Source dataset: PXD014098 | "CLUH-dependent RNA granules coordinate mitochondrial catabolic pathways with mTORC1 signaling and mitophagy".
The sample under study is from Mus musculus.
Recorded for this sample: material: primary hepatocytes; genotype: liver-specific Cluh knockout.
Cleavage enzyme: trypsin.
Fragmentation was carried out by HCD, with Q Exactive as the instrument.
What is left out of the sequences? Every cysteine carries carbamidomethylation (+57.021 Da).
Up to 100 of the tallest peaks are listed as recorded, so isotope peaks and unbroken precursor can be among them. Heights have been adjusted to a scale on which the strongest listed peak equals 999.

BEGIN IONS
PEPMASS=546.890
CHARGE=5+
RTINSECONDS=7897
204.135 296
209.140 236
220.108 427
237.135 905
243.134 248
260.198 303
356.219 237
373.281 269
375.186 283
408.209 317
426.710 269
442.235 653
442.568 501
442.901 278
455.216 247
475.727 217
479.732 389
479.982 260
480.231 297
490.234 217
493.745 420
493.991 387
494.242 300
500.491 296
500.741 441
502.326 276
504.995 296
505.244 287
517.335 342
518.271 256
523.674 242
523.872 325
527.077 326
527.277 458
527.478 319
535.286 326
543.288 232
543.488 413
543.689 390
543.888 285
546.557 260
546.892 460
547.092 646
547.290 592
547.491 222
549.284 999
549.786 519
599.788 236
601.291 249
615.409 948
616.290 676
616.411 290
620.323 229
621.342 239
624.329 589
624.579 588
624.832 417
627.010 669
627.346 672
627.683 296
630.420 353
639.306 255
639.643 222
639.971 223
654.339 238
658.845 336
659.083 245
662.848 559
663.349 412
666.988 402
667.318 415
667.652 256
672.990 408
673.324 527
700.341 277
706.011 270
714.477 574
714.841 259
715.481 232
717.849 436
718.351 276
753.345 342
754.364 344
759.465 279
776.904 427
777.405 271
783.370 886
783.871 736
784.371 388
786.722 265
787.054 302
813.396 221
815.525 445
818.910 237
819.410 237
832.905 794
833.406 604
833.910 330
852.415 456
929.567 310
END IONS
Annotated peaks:
260.198: y2 +IK
373.281: y3 +L
502.326: y4 +E
615.409: y5 +L
714.477: y6 +V
815.525: y7 +T
929.567: y8 +N
627.010: y16+++
527.077: y22^5
237.135: b2 +VH
852.415: b7
426.710: b7++
408.209: b10+++ +VRD
717.849: b12++ +PD
783.370: b13++ +M
832.905: b14++ +V
601.291: b15+++ +H
639.306: b16+++ +N
672.990: b17+++ +T
706.011: b18+++ +V
786.722: b20+++ +LE
209.140: a2
543.288: precursor-H2O^5
543.488: precursor-NH3^5
546.892: precursor^5
356.219: int(LEL)
527.277: y22^5 isotope
527.478: y22^5 2nd isotope
543.689: precursor-NH3^5 isotope
543.888: precursor-NH3^5 2nd isotope
547.092: precursor^5 isotope
547.290: precursor^5 2nd isotope
547.491: precursor^5 3rd isotope
616.411: y5 isotope
627.346: y16+++ isotope
627.683: y16+++ 2nd isotope
639.643: b16+++ isotope
673.324: b17+++ isotope
715.481: y6 isotope
718.351: b12++ isotope
783.871: b13++ isotope
784.371: b13++ 2nd isotope
787.054: b20+++ isotope
833.406: b14++ isotope
833.910: b14++ 2nd isotope
Possible peptides:
1. VHAIRCDVRDPDMVHNTVLELIK [high]
Modifications: only the fixed ones
Molecular formula: C117H196N36O35S2
Theoretical neutral mass: 2729.4105 Da
Backbone bonds with an ion: 14 of 22
Protein match: 2,4-dienoyl-CoA reductase [(3E)-enoyl-CoA-producing], mitochondrial (Decr1, Q9CQ62)
Location: 111-133
Taxon: Mus musculus
Order taken from the database: A3-D7, V8-D10, P11-D12, I22-K23